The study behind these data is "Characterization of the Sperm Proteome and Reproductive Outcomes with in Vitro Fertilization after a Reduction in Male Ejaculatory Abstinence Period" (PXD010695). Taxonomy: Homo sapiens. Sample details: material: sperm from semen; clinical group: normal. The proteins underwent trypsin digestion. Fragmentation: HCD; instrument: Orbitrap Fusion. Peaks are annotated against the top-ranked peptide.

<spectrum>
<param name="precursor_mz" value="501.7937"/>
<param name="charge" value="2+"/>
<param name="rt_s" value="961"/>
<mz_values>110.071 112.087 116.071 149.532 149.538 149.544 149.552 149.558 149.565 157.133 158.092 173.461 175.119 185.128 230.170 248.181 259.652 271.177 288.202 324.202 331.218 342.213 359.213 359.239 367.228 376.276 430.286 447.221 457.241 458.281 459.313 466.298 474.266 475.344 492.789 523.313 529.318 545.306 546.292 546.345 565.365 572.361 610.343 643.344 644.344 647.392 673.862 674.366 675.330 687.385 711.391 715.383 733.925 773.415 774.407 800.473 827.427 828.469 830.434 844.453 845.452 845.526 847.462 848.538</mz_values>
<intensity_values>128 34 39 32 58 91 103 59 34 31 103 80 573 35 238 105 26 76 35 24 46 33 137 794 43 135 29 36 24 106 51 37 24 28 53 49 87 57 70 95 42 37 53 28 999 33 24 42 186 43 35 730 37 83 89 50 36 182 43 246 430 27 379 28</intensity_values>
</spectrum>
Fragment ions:
175.119 → y1 +R
288.202 → y2 +I
359.239 → y3 +A
474.266 → y4 +D
545.306 → y5 +A
359.213 → b1 +[TMT6plex]-E
458.281 → b2 +V
529.318 → b3 +A
644.344 → b4 +D
715.383 → b5 +A
828.469 → b6 +I
158.092 → y1-17
271.177 → y2-17
342.213 → y3-17
457.241 → y4-17
331.218 → a1
430.286 → a2
687.385 → a5
800.473 → a6
492.789 → p-18^2
157.133 → AI-28 internal
185.128 → AI internal
112.087 → Imm-R-17
230.170 → cleaved tag
Sequence: [TMT6plex]-EVADAIR 99%
Modified residues: a TMT 6/10/11-plex tag on the N-terminus; Calculated mass: 1001.5708 Da; Precursor mass error: +2.0 ppm; From protein: 45 kDa calcium-binding protein (SDF4, Q9BRK5); Protein's organism: Homo sapiens; Observed mass: 1001.573 Da